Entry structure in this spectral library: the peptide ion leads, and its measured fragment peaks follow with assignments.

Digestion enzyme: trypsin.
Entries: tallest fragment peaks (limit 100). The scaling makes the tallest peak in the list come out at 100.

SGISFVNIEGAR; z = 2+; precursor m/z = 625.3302
120.081=25 "Imm-F"
127.086=8
129.102=6
133.086=17
136.076=52
143.118=6
145.060=7 "b2"
155.070=7
172.133=12
175.119=38 "y1"
184.104=5
185.165=100
187.108=6
201.123=9
207.113=15
212.899=5
213.087=7
213.160=47
214.119=7
223.108=9
228.134=8
230.148=7 "a3"
233.060=5
235.108=20
247.108=7
251.067=10
251.102=11
258.145=23 "b3"
263.001=5
264.028=9
303.178=23 "y3"
327.168=16 "b4-H2O"
345.177=10 "b4"
371.234=6
392.739=21
399.176=7
415.194=6 "y4-NH3"
432.219=16 "y4"
511.166=12
529.382=15
545.304=18 "y5"
561.292=12
572.386=18
627.322=57
644.405=7
659.347=58 "y6"
741.463=21
758.415=58 "y7"
767.443=11
784.469=13
828.492=22
854.474=10
871.494=7
905.483=35 "y8"
991.549=34
992.521=97 "y9"
1017.530=13
1034.555=13
1035.577=11
1128.541=7
1135.527=7
How sure: 99%

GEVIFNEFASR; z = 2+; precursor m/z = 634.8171
120.081=37 "Imm-F"
123.117=6
127.087=13
136.076=15
141.066=7
155.107=9
158.093=5 "y1-NH3"
159.076=20 "a2"
159.623=4
172.133=19
173.118=16
175.119=26 "y1"
181.097=5
185.129=5
185.165=17 "int. VI-CO"
187.071=71 "b2"
213.159=7 "int. VI"
226.155=9
232.306=5
233.164=10
251.067=16
258.145=12 "a3"
262.117=7 "int. FN"
262.150=7 "y2"
286.139=55 "b3"
309.181=11
323.987=6
333.191=7 "y3"
340.154=5
378.182=6
391.160=10 "int. FNE"
442.181=7
451.195=5
480.257=21 "y4"
489.933=5
609.292=12
671.315=6
706.309=6 "y6-NH3"
723.341=45 "y6"
853.381=7 "y7-NH3"
870.410=100 "y7"
983.498=43 "y8"
997.513=13
1082.563=7 "y9"
How sure: 99%

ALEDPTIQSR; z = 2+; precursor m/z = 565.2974
120.081=22
127.087=17
129.102=15
136.076=100
143.081=4
143.118=6
147.044=3
147.113=3
155.082=7
156.076=3
157.109=6 "y1-H2O"
157.134=68 "a2"
158.092=4 "y1-NH3"
159.077=3
161.092=5
165.055=3
169.097=3
171.076=4
171.113=5
171.149=3
173.129=6
175.119=32 "y1"
181.061=3
182.081=5
183.149=3
185.129=35 "b2"
185.165=5
189.087=5
193.097=47
199.071=3
199.108=3
201.124=3
207.113=4
209.105=7
215.139=5
221.092=4
226.119=3
227.067=4
240.171=12
243.134=4
245.077=4
251.068=8
254.151=4
262.151=8 "y2"
268.166=5
272.172=3
290.146=3
306.702=6
308.171=3
314.873=3
351.201=15 "y6^2"
355.128=31
357.123=16
358.164=3 "int. LED"
373.185=3 "y3-NH3"
383.122=11
385.118=7
390.209=11 "y3"
461.279=3
502.260=5
503.295=6 "y4"
535.296=3
547.307=9
554.964=3
560.297=3
568.640=3
583.316=3
591.980=3
592.307=12
592.641=12
592.974=10
597.982=3
598.321=7
598.649=7
599.994=3
604.344=8 "y5"
633.664=3
637.655=3
637.993=5
638.326=3
646.661=3
646.999=8
647.329=5
652.336=7
652.670=12
653.002=19
662.357=3
666.003=3
673.400=3
683.382=4 "y6-H2O"
684.375=6 "y6-NH3"
701.394=80 "y6"
716.392=3
791.404=3
802.436=5
816.422=14 "y7"
828.424=4
845.447=5
927.451=3 "y8-H2O"
945.466=17 "y8"
How sure: 99%